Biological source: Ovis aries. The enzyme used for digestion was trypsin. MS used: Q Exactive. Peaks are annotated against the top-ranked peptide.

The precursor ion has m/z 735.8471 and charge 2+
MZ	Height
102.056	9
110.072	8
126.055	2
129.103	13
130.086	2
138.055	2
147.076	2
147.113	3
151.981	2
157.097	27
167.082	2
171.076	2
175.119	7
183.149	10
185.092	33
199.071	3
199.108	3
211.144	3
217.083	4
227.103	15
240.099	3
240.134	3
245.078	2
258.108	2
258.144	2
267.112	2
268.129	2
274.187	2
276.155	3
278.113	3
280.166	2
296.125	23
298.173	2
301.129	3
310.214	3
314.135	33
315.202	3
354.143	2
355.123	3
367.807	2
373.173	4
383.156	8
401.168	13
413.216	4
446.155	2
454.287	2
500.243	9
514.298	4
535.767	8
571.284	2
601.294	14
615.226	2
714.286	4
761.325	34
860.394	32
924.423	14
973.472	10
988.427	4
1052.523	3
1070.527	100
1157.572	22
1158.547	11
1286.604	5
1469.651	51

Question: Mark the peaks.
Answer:
102.056 imm. E
110.072 imm. H
129.103 y1-H2O+
130.086 y1-NH3+
147.113 y1+
157.097 a2+
167.082 b2-H2O+
183.149 internal PI-CO
185.092 b2+
199.071 internal ES-H2O
199.108 internal PE-CO
211.144 internal PI
217.083 internal ES
227.103 internal PE
258.144 y2-H2O+
276.155 y2+
296.125 b3-H2O+
310.214 internal PIV
314.135 b3+
354.143 internal SHE
373.173 a4+
383.156 b4-H2O+
401.168 b4+
413.216 y3+
500.243 y4+
535.767 y9++
601.294 y5+
761.325 y6+
860.394 y7+
973.472 y8+
1052.523 y9-H2O+
1070.527 y9+
1157.572 y10+
1286.604 y11+

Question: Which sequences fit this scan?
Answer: {"SPESPIVC(+57.02)TSHEK": "very high, 99%"}

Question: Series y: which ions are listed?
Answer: y1, y2, y3, y4, y5, y6, y7, y8, y9, y10 and y11.

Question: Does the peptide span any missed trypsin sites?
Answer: It has none.